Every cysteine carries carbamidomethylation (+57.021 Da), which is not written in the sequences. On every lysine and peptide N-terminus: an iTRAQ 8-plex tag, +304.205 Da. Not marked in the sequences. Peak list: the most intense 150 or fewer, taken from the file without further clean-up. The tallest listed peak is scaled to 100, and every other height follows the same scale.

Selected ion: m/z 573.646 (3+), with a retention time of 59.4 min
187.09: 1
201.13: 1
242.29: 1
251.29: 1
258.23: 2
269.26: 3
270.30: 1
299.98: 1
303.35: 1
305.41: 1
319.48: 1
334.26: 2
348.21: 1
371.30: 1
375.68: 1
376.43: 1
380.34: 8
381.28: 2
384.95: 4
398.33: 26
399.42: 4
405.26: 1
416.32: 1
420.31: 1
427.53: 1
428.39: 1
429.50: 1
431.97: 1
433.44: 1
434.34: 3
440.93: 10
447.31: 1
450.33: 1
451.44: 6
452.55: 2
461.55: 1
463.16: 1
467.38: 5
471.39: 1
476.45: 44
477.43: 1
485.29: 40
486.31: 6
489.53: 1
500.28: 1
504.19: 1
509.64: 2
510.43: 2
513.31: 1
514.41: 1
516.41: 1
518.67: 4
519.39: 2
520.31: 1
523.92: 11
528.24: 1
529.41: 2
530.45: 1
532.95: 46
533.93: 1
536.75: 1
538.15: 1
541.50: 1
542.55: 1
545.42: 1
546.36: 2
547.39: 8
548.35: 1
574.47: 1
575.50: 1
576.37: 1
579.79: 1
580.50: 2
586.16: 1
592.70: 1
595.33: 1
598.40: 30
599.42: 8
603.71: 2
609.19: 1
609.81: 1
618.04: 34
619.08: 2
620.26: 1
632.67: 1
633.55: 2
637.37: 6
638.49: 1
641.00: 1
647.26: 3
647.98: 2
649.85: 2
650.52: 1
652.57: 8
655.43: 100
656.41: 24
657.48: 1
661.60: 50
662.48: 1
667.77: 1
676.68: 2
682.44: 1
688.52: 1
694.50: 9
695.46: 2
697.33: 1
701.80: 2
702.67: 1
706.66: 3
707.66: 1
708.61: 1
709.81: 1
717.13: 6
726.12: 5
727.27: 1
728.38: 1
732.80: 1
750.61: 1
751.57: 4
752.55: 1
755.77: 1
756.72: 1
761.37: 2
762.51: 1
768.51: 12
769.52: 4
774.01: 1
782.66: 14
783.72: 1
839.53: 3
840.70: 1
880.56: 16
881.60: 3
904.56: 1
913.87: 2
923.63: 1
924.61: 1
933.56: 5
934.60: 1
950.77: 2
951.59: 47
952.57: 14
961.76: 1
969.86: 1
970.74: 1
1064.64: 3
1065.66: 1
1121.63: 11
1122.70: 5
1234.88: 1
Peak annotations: {"269.26": "y2 +LH", "398.33": "y3 +E", "485.29": "y4 +S", "598.40": "y5 +L", "655.43": "y6 +G", "768.51": "y7 +I", "384.95": "y7++", "839.53": "y8 +A", "434.34": "b1 +E", "547.39": "b2 +I", "694.50": "b3 +F", "751.57": "b4 +G", "880.56": "b5 +E", "440.93": "b5++", "951.59": "b6 +A", "476.45": "b6++", "1064.64": "b7 +I", "532.95": "b7++", "1121.63": "b8 +G", "618.04": "b9++ +L", "661.60": "b10++ +S", "726.12": "b11++ +E", "782.66": "b12++ +L", "380.34": "y3-H2O", "637.37": "y6-H2O", "933.56": "b6-H2O", "523.92": "b7-H2O++", "652.57": "b10-H2O++", "717.13": "b11-H2O++", "519.39": "a2", "381.28": "y3-H2O 13C", "399.42": "y3 13C", "486.31": "y4 13C", "548.35": "b2 13C", "599.42": "y5 13C", "638.49": "y6-H2O 13C", "656.41": "y6 13C", "695.46": "b3 13C", "752.55": "b4 13C", "769.52": "y7 13C", "840.70": "y8 13C", "881.60": "b5 13C", "934.60": "b6-H2O 13C", "952.57": "b6 13C", "1065.66": "b7 13C", "1122.70": "b8 13C"}
Assignment: EIFGEAIGLSELH
Assignment confidence: 0.99
Not ruled out: n/a
Modified residues: only the fixed ones | Molecular formula: C71[13C]7H123N18[15N]O24 | Calculated monoisotopic mass: 1717.9194 Da | Explained intensity: 84% | Precursor neutral mass: 1717.916 Da

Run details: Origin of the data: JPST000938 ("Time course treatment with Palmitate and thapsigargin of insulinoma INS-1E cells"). Organism of origin: Rattus rattus. Sample details: material: INS-1E insulinoma cells; strain: INS-1E. Protease: trypsin. The spectra come from LTQ Orbitrap Velos, and fragmentation was by CID. Fragment tolerance: 0.5 m/z.